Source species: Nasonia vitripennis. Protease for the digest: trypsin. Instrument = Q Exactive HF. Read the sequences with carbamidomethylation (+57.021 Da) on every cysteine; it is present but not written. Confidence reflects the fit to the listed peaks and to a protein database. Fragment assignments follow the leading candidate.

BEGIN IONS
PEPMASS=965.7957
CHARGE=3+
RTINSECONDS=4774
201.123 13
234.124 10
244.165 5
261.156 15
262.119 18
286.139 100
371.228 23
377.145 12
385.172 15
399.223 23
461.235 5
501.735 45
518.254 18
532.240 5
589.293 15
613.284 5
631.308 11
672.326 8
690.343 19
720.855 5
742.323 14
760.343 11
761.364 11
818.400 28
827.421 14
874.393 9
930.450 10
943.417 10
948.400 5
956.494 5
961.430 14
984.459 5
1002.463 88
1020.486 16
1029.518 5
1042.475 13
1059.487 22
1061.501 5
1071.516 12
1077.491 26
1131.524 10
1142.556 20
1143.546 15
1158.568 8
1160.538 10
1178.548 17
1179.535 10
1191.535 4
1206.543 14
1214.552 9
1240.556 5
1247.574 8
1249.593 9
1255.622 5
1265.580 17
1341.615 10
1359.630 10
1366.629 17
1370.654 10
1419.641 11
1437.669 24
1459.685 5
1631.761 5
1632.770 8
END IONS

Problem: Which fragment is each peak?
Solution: 261.156 y2; 461.235 y4; 518.254 y5; 589.293 y6; 690.343 y7; 761.364 y8; 818.400 y9; 1020.486 y10; 1077.491 y11; 1178.548 y12; 1265.580 y13; 1366.629 y14; 1437.669 y15; 286.139 b3; 399.223 b4; 930.450 b9; 1029.518 b10; 1158.568 b11; 1359.630 b13; 672.326 y7-H2O; 1002.463 y10-H2O; 501.735 y10-H2O²⁺; 1059.487 y11-H2O; 1160.538 y12-H2O; 1247.574 y13-H2O; 1419.641 y15-H2O; 760.343 y16-NH3²⁺; 1191.535 y24-H2O²⁺; 1240.556 y25-NH3²⁺; 1341.615 b13-H2O; 371.228 a4; 385.172 internal PTAD; 532.240 internal PTADF; 631.308 internal PTADFV

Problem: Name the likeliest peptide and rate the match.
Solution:
1) AVDLPTADFVENSVATSTGW[Oxidation]GATAGAENK 0.90